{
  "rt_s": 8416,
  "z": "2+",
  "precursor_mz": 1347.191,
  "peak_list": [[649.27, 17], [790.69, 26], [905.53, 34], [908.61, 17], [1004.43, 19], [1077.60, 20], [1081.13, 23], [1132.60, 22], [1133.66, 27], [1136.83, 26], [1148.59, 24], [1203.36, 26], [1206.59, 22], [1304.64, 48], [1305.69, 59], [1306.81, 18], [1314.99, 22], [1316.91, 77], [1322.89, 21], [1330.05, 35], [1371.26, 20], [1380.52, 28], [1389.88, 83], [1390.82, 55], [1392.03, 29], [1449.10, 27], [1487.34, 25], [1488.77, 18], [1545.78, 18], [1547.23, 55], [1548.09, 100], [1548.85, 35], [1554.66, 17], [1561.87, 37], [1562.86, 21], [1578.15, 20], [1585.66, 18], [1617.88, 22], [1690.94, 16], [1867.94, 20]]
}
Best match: [TMT6plex]-SC[Carbamidomethyl]TVLNVEGDALGAGLLQNYVDR, 0.90
Share of listed intensity explained: 30%
Bond coverage: 6 of 22
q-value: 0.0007
Observed mass: 2692.367 Da
Stretches of unproven order: S1-V7, G9-D10, A11-L12, G15-R23
Marked peaks: y13 at 1389.88, y13 13C at 1390.82, b10 at 1304.64, y15 at 1561.87, y10 at 1148.59, b8 at 1132.60, y15 13C at 1562.86, y9 at 1077.60, b13 at 1545.78, b12 at 1488.77, y5-17 or a4 at 649.27, y16 at 1690.94

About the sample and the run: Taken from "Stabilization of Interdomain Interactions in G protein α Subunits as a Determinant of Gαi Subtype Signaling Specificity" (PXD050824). The specimen is from Homo sapiens. Protease for the digest: trypsin. MS2 spectra: CID, acquired on Orbitrap Fusion. Fragment tolerance: 0.5 m/z.